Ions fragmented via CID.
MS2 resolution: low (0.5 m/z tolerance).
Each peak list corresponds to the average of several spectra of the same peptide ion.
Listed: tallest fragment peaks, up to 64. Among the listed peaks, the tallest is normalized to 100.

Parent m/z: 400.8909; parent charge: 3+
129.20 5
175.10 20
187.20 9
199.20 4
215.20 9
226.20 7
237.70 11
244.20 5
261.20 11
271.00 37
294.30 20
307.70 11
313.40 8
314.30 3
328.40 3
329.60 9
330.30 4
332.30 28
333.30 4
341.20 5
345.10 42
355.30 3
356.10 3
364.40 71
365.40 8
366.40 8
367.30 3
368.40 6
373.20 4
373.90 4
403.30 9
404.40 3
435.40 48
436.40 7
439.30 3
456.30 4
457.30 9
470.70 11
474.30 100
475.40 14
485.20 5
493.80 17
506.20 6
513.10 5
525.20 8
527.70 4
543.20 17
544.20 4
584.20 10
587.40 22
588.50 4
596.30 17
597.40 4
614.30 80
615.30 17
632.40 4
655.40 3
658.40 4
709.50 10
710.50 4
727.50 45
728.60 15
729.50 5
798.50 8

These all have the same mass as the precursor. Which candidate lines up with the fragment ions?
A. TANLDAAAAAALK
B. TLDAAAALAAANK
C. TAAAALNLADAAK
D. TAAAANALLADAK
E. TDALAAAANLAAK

The answer is TLDAAAALAAANK, option B. Count of matched b and y ions: 5 for A, 19 for B, 6 for C, 3 for D and 9 for E.

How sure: firm, 99%
Matched peaks: 187.20 (a2), 215.20 (b2), 237.70 (y5^2), 244.20 (y2-NH3), 261.20 (y2), 294.30 (y6^2), 307.70 (b7^2), 329.60 (y7^2), 330.30 (b3), 332.30 (y3), 364.40 (b8^2), 373.20 (a4), 403.30 (y4), 404.40 (y4 isotope), 435.40 (b10^2), 456.30 (y5-H2O), 457.30 (y5-NH3), 470.70 (b11^2), 474.30 (y5), 475.40 (y5 isotope), 493.80 (y11^2), 543.20 (b6), 544.20 (b6 isotope), 587.40 (y6), 588.50 (y6 isotope), 596.30 (b7-H2O), 597.40 (b7-H2O isotope), 614.30 (b7), 615.30 (b7 isotope), 658.40 (y7), 727.50 (b8), 728.60 (b8 isotope), 798.50 (b9)